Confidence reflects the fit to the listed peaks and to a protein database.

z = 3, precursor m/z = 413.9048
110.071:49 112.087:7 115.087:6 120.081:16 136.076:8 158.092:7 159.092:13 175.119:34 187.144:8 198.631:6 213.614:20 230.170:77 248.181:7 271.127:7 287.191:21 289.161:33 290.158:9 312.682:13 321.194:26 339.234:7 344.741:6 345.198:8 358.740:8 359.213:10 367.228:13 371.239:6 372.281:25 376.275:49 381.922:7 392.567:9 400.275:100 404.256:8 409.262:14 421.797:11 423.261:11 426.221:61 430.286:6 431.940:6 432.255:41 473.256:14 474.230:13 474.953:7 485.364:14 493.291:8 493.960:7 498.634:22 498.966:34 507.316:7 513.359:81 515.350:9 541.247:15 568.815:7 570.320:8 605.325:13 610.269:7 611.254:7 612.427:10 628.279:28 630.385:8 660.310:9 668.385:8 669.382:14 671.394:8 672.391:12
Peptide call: [TMT6plex]-GIIVSN[Deamidated]HGGR
Certainty: confident
Alternative assignments: none close
Theoretical neutral mass: 1238.6934 Da | Precursor error: -0.7 ppm | From protein: 2-Hydroxyacid oxidase 2 (Hao2, Q9NYQ2) | Location: 242-251 | Protein's organism: Mus musculus | Observed mass: 1238.693 Da | Residues the ladder does not order: none
Peak annotations: 175.119 [y1]; 289.161 [y3]; 426.221 [y4]; 213.614 [y4^2]; 541.247 [y5]; 271.127 [y5^2]; 628.279 [y6]; 287.191 [b1]; 400.275 [b2]; 513.359 [b3]; 612.427 [b4]; 158.092 [y1-17]; 610.269 [y6-18]; 611.254 [y6-17]; 372.281 [a2]; 485.364 [a3]; 110.071 [H immonium]; 112.087 [R-17 immonium]; 230.170 [whole tag]

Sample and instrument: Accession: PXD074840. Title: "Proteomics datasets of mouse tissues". The sample is from Mus musculus. Sample details: strain: C57BL/6N; sex: male and female mixed in TMT set. Protease: trypsin. Peptides were fragmented with HCD and the spectra were recorded on Orbitrap Exploris 240.